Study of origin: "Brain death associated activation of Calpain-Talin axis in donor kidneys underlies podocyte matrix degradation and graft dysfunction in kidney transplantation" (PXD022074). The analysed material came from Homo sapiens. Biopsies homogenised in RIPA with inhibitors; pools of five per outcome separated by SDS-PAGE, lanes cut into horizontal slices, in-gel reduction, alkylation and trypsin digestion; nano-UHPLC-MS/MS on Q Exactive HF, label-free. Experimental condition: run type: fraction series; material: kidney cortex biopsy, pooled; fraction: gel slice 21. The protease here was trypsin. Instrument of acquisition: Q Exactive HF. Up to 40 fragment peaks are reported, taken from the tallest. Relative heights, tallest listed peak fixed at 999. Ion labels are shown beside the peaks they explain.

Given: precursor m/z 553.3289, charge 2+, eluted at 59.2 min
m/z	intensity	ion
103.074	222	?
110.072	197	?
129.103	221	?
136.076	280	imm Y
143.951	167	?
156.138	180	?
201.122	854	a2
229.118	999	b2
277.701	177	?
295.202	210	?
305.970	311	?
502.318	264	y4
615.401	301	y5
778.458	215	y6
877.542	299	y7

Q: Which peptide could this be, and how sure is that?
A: {"VEVYLLELK": 0.99}

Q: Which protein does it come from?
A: Ubiquitin carboxyl-terminal hydrolase 4 (USP4, Q13107), residues 133 to 141.

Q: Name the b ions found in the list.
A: b2.